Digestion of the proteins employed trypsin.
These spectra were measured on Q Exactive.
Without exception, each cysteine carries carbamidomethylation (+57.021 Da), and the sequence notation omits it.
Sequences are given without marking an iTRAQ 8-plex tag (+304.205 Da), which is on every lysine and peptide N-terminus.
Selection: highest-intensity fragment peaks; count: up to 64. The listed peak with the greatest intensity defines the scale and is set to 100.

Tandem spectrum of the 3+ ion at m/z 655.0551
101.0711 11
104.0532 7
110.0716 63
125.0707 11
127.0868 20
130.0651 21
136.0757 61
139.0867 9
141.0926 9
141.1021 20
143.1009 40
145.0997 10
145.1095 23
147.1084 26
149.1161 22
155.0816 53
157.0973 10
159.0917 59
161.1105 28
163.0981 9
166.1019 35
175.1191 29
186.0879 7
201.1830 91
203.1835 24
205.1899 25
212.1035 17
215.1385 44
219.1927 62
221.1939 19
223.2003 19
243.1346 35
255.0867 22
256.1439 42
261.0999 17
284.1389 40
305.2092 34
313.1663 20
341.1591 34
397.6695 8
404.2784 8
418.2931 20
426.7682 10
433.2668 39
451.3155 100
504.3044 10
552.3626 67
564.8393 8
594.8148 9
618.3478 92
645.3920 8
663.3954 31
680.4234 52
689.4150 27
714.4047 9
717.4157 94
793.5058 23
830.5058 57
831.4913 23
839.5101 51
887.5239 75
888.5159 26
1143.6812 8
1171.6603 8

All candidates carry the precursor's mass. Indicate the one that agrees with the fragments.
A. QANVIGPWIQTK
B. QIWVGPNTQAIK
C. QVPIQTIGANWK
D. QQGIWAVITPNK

Choose A, QANVIGPWIQTK. b and y ions matched to peaks: 10 for A, 4 for B, 2 for C and 3 for D.

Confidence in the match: firm, 99%
Labelled peaks: 101.07 = imm. Q, 159.09 = imm. W, 305.21 = whole tag, 341.16 = int(GPW), 433.27 = b1, 451.32 = y1, 504.30 = b2, 552.36 = y2, 618.35 = b3, 663.40 = y3-NH3, 680.42 = y3, 717.42 = b4, 793.51 = y4, 830.51 = b5, 887.52 = b6